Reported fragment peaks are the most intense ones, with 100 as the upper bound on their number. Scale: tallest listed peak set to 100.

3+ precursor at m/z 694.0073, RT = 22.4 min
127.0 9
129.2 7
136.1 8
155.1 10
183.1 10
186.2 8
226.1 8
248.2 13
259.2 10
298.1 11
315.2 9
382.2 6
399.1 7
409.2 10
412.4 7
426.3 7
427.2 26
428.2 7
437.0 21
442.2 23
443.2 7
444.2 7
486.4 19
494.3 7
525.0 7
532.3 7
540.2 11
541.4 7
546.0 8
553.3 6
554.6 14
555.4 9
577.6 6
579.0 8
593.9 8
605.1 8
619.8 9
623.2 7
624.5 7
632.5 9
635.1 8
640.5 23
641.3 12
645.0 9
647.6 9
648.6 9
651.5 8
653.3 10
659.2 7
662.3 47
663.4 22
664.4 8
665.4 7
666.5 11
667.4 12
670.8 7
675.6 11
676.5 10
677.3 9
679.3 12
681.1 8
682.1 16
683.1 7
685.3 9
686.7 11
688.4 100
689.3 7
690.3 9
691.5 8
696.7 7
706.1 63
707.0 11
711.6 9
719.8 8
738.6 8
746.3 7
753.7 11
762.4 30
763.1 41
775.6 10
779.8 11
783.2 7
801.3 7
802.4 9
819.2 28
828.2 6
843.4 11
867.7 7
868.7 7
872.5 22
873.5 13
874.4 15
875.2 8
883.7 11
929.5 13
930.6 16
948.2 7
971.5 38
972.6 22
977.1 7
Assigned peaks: y7 746.3, y8 +Q 874.4, y9 +P 971.5, y9++ 486.4, y12++ +QSH 662.3, y13++ +S 706.1, y14++ +L 762.4, y15++ +L 819.2, y16++ +E 883.7, y17++ +E 948.2, b2 +QG 186.2, b3 +E 315.2, b3-NH3 298.1, b4-H2O 426.3, b4-NH3 427.2, b5-NH3 540.2, b6-NH3 or y12-H2O++ 653.3, precursor-H2O+++ 688.4, b4-NH3 13C 428.2
Best match: QGEELLSQSHPQAGEVSQR
Estimated probability: 99%
Mods: none
Elemental formula: C85H138N28O33
Error: +0.9 ppm
Intensity explained: 35%
From protein: Spectrin beta, non-erythrocytic 5 (Sptbn5, A0A571BF02)
Protein's organism: Mus musculus
Measured neutral mass: 2079.000 Da
Order not shown by the fragments: Q1-G2, Q8-H10, A13-R19

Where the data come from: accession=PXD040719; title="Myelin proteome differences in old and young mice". The sample material stems from Mus musculus. The sample: strain: C57BL/6J; material: sciatic nerve myelin fraction (pooled nerves); extract: myelin isolated by sucrose gradient ultracentrifugation. The digest was prepared with trypsin. The fragmentation method was HCD, and the measurements were made on Orbitrap Fusion Lumos. Fragment tolerance: 0.5 m/z.